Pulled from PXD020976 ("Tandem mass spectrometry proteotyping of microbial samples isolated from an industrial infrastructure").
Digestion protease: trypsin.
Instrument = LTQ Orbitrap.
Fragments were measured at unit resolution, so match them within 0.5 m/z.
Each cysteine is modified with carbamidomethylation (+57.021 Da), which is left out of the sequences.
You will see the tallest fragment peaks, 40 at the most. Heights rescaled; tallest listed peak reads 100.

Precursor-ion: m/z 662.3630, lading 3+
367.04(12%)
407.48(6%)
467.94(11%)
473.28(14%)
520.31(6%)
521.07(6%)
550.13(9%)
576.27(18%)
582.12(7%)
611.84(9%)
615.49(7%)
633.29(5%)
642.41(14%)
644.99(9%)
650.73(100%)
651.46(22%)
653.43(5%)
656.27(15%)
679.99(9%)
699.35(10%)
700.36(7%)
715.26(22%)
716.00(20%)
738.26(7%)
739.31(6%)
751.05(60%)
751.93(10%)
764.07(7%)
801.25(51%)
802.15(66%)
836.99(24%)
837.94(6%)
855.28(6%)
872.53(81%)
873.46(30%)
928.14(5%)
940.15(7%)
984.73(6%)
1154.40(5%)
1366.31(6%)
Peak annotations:
| m/z | ion |
|---|---|
| 473.28 | y5 |
| 407.48 | y8^2 |
| 550.13 | y11^2 |
| 615.49 | y12^2 |
| 679.99 | y13^2 |
| 715.26 | y14^2 |
| 751.05 | y15^2 |
| 801.25 | y16^2 |
| 836.99 | y17^2 |
| 872.53 | y18^2 |
| 582.12 | y18^3 |
| 738.26 | b8-H2O |
| 520.31 | b11-H2O^2 |
| 367.04 | y11^3 or b4-NH3 |
| 656.27 | prec-H2O^3 |
Proposed peptide: QIAATAAEMAVDLVKGTAPK - 0.99
Mods: none
Monoisotopic mass: 1984.0663 Da
Precursor error: +0.4 ppm
Bonds covered: 10 of 19
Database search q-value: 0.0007
Precursor neutral mass: 1984.067 Da
Residues whose order the peaks leave open: Q1-I2, A10-D12, L13-K15, G16-K20